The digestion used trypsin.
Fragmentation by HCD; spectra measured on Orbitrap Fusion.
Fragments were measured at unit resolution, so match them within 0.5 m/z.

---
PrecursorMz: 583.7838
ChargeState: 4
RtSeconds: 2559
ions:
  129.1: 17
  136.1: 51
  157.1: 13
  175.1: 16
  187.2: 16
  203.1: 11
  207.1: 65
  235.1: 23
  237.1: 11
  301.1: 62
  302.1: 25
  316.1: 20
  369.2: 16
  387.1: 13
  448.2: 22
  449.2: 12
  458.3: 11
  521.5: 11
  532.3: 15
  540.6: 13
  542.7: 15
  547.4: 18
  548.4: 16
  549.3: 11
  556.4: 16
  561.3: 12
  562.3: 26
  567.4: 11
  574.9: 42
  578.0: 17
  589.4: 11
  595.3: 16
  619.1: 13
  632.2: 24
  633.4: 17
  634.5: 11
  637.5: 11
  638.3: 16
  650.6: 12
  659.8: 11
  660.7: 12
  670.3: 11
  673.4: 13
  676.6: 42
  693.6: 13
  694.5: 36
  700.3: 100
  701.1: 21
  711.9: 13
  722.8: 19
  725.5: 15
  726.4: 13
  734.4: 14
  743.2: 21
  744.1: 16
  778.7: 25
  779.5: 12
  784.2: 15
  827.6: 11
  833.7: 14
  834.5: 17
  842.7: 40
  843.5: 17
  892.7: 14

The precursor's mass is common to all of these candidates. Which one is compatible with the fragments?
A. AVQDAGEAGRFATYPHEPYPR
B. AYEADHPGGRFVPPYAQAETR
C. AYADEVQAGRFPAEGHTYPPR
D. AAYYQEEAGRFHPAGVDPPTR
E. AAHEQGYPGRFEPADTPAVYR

C. Tally of matched b and y ions: 8 for A, 10 for B, 16 for C, 5 for D and 6 for E.

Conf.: 99%
Fragment annotation:
136.1,immonium Y
157.1,y1-H2O+
175.1,y1+
207.1,a2+
235.1,b2+
369.2,y3+
532.3,y4+
676.6,y18+++
700.3,y19+++
778.7,y14++
827.6,y7+
842.7,y15++